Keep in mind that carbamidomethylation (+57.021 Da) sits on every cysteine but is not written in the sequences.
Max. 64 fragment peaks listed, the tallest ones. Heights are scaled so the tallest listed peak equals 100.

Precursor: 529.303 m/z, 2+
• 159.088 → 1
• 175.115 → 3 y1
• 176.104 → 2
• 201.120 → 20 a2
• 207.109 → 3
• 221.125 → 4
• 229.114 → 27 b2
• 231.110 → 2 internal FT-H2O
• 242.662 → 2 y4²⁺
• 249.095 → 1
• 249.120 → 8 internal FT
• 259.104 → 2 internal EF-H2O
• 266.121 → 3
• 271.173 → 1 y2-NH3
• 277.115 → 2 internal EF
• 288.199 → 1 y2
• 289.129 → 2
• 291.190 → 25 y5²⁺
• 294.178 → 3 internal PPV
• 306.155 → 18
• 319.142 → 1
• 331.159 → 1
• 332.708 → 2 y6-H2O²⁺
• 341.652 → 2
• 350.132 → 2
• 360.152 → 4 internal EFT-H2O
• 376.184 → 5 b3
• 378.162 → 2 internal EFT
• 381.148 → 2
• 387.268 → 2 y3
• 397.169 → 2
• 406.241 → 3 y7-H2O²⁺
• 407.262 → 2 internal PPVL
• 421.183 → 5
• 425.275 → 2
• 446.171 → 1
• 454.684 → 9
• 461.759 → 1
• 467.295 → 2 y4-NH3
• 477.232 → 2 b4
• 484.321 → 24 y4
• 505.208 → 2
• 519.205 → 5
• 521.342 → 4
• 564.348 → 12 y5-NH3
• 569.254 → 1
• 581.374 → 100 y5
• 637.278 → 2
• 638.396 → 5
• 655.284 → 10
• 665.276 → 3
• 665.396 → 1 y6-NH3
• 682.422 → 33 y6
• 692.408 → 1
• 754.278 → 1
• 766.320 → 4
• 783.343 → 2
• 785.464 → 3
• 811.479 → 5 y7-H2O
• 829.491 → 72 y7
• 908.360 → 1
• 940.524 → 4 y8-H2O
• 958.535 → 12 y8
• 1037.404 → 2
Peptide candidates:
1. VEFTPPVLR | very strong, 99%
Modifications: none
Molecular formula: C50H80N12O13
Monoisotopic mass: 1056.5968 Da
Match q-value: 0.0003
From protein: Tail tubular protein B (gp34, A9J7C0)
Species: Pseudomonas phage
Order taken from the database: none

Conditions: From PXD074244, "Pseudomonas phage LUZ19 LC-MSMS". Taxon: Pseudomonas phage LUZ19. The proteins were cleaved with trypsin. The instrument used was impact II.